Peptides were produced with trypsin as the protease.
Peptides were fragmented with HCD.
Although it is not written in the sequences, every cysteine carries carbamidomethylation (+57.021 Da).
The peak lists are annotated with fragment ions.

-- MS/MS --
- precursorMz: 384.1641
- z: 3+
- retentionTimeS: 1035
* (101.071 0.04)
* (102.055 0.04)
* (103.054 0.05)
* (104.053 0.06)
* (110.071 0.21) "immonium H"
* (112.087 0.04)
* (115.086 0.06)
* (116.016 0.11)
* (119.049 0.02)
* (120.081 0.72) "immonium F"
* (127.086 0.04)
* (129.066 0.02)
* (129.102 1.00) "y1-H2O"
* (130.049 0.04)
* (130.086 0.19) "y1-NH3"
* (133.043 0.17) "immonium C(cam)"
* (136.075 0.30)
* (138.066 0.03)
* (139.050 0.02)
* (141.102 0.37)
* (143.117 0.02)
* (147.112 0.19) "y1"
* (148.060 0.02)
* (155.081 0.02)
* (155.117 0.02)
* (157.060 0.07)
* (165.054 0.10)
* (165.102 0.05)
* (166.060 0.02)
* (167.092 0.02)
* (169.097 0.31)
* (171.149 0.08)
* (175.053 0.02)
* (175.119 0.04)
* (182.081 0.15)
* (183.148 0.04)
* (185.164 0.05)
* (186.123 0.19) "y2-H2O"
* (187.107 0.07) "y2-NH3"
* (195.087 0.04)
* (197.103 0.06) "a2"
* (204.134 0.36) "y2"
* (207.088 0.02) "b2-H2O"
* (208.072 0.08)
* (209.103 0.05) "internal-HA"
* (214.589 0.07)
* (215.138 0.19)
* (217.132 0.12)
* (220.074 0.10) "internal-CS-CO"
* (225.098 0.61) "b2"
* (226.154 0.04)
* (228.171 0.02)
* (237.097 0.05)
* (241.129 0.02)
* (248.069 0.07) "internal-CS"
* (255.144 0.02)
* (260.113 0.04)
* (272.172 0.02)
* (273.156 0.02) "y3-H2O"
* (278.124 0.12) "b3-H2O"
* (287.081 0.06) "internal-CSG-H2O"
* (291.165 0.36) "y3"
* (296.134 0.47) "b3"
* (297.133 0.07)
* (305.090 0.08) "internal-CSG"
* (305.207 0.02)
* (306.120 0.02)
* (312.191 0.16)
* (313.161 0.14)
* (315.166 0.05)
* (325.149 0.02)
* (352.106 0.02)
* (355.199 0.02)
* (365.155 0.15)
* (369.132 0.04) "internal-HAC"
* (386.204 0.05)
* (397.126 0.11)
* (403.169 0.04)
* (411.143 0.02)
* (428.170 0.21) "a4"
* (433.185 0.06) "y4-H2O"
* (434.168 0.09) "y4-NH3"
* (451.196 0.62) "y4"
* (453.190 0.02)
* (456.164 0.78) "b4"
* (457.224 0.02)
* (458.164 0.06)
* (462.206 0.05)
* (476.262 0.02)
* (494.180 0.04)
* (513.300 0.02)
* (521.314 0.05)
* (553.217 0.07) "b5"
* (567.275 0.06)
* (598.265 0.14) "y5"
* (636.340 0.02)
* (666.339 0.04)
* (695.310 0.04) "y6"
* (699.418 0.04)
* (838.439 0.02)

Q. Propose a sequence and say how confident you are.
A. SHACPFCSGK [0.99]

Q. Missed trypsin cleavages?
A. Zero missed sites.

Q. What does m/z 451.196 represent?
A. Peak at m/z 451.196, assigned y4: the last 4 residues (CSGK), charge 1+.

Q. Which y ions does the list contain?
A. y1, y2, y3, y4, y5 and y6.